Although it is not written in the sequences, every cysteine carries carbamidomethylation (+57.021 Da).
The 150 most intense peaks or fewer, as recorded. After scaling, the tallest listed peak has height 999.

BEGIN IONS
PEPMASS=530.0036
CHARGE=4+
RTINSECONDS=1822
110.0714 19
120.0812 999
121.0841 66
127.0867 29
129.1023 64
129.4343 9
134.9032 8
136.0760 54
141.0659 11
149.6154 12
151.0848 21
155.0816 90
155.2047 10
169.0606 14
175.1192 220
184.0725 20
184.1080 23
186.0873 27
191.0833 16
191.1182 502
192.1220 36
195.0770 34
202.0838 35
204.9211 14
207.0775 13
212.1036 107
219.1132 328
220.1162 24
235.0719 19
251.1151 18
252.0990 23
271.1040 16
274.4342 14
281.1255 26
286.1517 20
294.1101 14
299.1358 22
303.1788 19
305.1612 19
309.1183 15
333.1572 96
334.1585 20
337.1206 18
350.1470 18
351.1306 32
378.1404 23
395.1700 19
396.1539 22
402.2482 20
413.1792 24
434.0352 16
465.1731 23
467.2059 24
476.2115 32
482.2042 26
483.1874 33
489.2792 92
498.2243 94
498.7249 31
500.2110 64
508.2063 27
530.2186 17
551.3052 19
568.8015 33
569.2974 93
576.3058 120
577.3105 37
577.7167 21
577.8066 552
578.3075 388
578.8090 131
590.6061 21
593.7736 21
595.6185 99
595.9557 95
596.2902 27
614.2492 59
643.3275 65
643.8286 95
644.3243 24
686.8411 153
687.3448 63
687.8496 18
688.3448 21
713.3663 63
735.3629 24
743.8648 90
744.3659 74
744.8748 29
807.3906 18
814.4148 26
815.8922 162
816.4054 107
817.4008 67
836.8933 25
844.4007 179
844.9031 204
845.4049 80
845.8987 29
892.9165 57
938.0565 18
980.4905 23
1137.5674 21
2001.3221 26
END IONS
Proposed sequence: FANPGGSNSMPSRTHSSVQR
Est. probability: 99%
Modifications: none
Elemental formula: C86H137N31O30S
Theoretical neutral mass: 2115.9868 Da
Intensity explained: 82%
Taxon: Homo sapiens
Measured neutral mass: 2115.985 Da
Order not shown by the fragments: F1-A2, G6-S7, P11-R13
Identified fragments: 110.0714 is Imm-H, 120.0812 is Imm-F, 121.0841 is Imm-F M+1, 127.0867 is int(PG-CO), 155.0816 is int(PG), 175.1192 is y1, 184.0725 is int(SN-H2O), 184.1080 is int(NP-CO), 186.0873 is int(AN), 191.1182 is a2, 192.1220 is a2 M+1, 202.0838 is int(SN), 212.1036 is int(NP), 219.1132 is b2, 220.1162 is b2 M+1, 286.1517 is y2-NH3, 299.1358 is int(PGGS), 303.1788 is y2, 305.1612 is a3, 333.1572 is b3, 334.1585 is b3 M+1, 402.2482 is y3, 413.1792 is b4-NH3, 489.2792 is y4, 500.2110 is int(PGGSNS), 568.8015 is y10-H2O^2, 569.2974 is y10-NH3^2, 576.3058 is y5, 577.3105 is y5 M+1, 577.8066 is y10^2, 578.3075 is y10^2 M+1, 578.8090 is y10^2 M+2, 595.6185 is y17^3, 595.9557 is y17^3 M+1, 596.2902 is y17^3 M+2, 614.2492 is b7-NH3, 643.3275 is y11^2, 643.8286 is y11^2 M+1, 644.3243 is y11^2 M+2, 686.8411 is y12^2, 687.3448 is y12^2 M+1, 687.8496 is y12^2 M+2, 688.3448 is y12^2 M+3, 713.3663 is y6, 743.8648 is y13^2, 744.3659 is y13^2 M+1, 814.4148 is y7, 815.8922 is y15^2, 844.4007 is y16^2, 844.9031 is y16^2 M+1, 845.4049 is y16^2 M+2, 892.9165 is y17^2, 1137.5674 is y10-NH3

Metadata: Organism: Homo sapiens. How were the ions fragmented? By HCD.